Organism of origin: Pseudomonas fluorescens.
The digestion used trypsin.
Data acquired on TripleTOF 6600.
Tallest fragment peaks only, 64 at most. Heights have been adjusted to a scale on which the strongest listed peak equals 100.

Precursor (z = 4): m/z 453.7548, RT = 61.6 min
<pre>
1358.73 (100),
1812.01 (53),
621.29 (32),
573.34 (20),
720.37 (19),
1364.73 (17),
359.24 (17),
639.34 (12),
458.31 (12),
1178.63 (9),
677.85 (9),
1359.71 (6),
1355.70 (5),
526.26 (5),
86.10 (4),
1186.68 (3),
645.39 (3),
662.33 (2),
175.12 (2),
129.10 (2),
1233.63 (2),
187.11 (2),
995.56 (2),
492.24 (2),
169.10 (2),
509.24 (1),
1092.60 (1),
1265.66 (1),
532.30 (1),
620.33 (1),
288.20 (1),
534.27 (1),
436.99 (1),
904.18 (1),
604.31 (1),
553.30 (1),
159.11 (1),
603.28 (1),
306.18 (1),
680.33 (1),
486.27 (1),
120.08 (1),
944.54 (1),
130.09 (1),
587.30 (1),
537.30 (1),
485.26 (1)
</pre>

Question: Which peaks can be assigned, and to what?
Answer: 1812.01: precursor, 573.34: y5, 359.24: y3, 458.31: y4, 677.85: b12 2+, 86.10: imm L/I, 175.12: y1, 995.56: b9, 169.10: b2, 1092.60: b10, 620.33: b11 2+, 288.20: y2, 120.08: imm F, 485.26: b13 3+

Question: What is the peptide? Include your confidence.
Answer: PAVKVKENEPFDVALR, near certain

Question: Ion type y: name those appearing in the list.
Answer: y1, y2, y3, y4 and y5.

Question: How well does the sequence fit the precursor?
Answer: The calculated m/z comes out at 453.7558, for an error of -2.2 ppm.

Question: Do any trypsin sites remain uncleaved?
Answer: 2 left uncut: after K4 and K6.

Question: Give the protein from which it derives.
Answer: Small ribosomal subunit protein bS21 (rpsU, Q3K5S0), residues 2 to 17.